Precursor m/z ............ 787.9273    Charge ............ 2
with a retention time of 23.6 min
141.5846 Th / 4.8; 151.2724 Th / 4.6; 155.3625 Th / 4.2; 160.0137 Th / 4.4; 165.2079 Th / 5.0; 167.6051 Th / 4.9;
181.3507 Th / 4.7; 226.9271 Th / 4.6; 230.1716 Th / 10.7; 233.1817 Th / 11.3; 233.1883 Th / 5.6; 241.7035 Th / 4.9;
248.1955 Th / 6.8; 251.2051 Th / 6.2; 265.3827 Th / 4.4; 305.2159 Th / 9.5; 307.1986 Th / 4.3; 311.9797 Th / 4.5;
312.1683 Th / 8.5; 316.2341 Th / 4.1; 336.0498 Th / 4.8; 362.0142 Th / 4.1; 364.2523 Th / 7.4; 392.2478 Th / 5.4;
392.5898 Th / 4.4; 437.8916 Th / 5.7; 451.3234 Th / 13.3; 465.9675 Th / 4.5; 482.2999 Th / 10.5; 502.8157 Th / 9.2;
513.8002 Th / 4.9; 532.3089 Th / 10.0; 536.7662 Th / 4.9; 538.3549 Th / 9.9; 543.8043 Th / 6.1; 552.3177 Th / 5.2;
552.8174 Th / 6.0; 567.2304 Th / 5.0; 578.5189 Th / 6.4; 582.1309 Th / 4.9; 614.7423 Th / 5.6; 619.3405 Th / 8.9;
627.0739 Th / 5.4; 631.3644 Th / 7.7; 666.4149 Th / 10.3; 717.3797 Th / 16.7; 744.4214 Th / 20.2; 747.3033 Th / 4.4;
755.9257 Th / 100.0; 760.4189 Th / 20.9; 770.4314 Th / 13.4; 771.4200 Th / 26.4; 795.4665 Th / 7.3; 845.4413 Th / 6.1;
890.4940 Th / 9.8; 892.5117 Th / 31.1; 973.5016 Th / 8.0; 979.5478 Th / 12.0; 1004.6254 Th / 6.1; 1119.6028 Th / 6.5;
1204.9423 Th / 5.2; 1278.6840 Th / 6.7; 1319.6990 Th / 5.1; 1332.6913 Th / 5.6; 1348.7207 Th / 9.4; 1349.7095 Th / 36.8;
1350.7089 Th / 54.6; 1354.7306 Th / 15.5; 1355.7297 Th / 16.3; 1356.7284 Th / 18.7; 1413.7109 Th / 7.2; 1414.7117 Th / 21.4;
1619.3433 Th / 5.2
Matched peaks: 451.3234: y1 +K(+304.21), 538.3549: y2 +S, 666.4149: y3 +Q, 892.5117: y5 +PE, 979.5478: y6 +S, 392.2478: b1 +(+304.21)-S, 1119.6028: y8-CH4SO, 532.3089: b3-CH4SO, 619.3405: b4-CH4SO, 845.4413: b6-CH4SO, 973.5016: b7-CH4SO, 364.2523: a1, 755.9257: precursor-CH4SO++, 305.2159: whole tag
Top hit: (+304.21)-SGM(+15.99)SPEQSK(+304.21) 0.90
Modified residues: a TMTpro tag on the N-terminus, oxidation on M3 and a TMTpro tag on K9
Elemental formula: C53[13C]14H113N13[15N]4O23S
Monoisotopic mass: 1573.8267 Da
Mass error: +8.5 ppm
Intensity explained: 30%
Bonds covered: 6 of 8
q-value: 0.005
From protein: Serine/arginine repetitive matrix protein 2 (Srrm2, Q8BTI8)
Protein positions: 1094-1102
Organism: Mus musculus
Observed mass: 1573.840 Da

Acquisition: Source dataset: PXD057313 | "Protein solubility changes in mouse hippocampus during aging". The sample was sourced from Mus musculus. Sample details: run type: fraction series; material: hippocampus; fraction: 40. Proteolytic enzyme: trypsin. Instrument: Orbitrap Exploris 480, HCD.